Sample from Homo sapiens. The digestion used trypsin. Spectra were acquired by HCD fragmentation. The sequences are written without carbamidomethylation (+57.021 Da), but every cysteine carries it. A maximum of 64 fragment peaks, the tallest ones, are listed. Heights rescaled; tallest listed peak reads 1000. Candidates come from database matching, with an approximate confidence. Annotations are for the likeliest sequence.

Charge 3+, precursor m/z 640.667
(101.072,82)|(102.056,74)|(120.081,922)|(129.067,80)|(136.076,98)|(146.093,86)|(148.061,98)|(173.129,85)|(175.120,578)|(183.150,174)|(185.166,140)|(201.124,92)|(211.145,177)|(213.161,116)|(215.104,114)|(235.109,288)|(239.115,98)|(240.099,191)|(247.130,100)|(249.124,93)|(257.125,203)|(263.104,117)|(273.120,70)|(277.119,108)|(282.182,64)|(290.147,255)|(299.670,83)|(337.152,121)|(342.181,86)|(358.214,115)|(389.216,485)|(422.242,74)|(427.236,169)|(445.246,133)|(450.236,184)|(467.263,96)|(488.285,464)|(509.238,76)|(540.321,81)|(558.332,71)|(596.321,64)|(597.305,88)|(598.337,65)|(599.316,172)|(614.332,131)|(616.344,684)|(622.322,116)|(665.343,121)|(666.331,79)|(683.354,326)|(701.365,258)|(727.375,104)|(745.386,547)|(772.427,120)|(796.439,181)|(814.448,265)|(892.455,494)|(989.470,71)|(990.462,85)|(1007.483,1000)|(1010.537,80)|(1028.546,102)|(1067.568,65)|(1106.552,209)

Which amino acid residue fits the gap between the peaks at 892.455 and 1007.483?
Delta = 115.028; match: aspartate (D) (residue mass 115.027).

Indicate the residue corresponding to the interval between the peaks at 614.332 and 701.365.
The observed gap, 87.033, agrees with the residue mass of serine (S), 87.032.

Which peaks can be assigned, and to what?
mz,ion
175.120,y1 +R
290.147,y2 +D
389.216,y3 +V
488.285,y4 +V
616.344,y5 +Q
745.386,y6 +E
892.455,y7 +F
1007.483,y8 +D
1106.552,y9 +V
727.375,y12^2+ +FSL
257.125,b2 +QQ
467.263,b4 +PL
614.332,b5 +F
701.365,b6 +S
814.448,b7 +L
1028.546,b9 +VD
273.120,y2-NH3
598.337,y5-H2O
599.316,y5-NH3
299.670,y5-H2O^2+
989.470,y8-H2O
990.462,y8-NH3
239.115,b2-H2O
240.099,b2-NH3
337.152,b3-NH3
450.236,b4-NH3
596.321,b5-H2O
597.305,b5-NH3
683.354,b6-H2O
796.439,b7-H2O
1010.537,b9-H2O
101.072,a1
173.129,internal-SL-CO
183.150,internal-PL-CO
185.166,internal-LV-CO
201.124,internal-SL
211.145,internal-PL
213.161,internal-LV
215.104,internal-VD
235.109,internal-FS
249.124,internal-FE-CO
263.104,internal-DF
277.119,internal-FE
358.214,internal-PLF
445.246,internal-PLFS
558.332,internal-PLFSL
102.056,E immonium
120.081,F immonium

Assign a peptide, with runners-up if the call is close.
QQPLFSLVDFEQVVDR
Assignment confidence: confident

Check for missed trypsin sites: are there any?
None.

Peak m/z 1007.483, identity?
The ion y8 gives the peak at m/z 1007.483; it corresponds to the last 8 residues (DFEQVVDR), charge 1+.

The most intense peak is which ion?
That's y8 at m/z 1007.483, in other words the last 8 residues (DFEQVVDR), charge 1+.

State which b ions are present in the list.
b2, b4, b5, b6, b7 and b9.